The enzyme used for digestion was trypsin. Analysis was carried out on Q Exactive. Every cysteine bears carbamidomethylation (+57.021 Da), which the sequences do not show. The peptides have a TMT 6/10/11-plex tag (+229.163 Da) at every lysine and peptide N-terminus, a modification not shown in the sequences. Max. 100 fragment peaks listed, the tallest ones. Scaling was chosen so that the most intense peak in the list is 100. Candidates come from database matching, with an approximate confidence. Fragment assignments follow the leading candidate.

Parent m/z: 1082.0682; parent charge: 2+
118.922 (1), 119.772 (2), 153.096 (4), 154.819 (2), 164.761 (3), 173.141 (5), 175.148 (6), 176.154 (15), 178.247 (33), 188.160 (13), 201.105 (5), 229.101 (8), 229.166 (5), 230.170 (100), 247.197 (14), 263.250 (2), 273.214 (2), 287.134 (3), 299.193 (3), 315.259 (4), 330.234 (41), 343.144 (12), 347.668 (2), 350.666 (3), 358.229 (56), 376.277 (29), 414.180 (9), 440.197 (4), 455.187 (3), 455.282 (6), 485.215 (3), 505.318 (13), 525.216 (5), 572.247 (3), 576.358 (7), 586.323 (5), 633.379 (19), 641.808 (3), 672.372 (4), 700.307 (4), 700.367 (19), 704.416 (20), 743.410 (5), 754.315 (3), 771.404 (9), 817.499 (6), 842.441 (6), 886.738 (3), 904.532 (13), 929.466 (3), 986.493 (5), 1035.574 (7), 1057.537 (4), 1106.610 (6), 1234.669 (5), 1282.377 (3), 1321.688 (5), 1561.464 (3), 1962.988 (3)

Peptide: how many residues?
A total of 18 residues.

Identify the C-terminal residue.
Lysine, i.e. K.

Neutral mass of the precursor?
2162.122 Da, obtained as 2 × (m/z − 1.00728).

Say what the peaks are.
m/z 376.277: y1
m/z 505.318: y2
m/z 576.358: y3
m/z 633.379: y4
m/z 704.416: y5
m/z 817.499: y6
m/z 904.532: y7
m/z 1035.574: y8
m/z 1106.610: y9
m/z 1234.669: y11
m/z 358.229: b1
m/z 455.282: b2
m/z 586.323: b3
m/z 700.367: b4
m/z 771.404: b5
m/z 842.441: b6
m/z 929.466: b7
m/z 986.493: b8
m/z 1057.537: b9
m/z 330.234: a1
m/z 672.372: a4
m/z 743.410: a5
m/z 201.105: int(PM-CO)
m/z 229.101: int(PM)
m/z 287.134: int(AASG)
m/z 343.144: int(PMN)
m/z 414.180: int(PMNA)
m/z 485.215: int(PMNAA)
m/z 572.247: int(PMNAAS)
m/z 230.170: cleaved tag

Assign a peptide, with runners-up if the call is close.
QPMNAASGAAMSLAGAEK
How sure: 0.99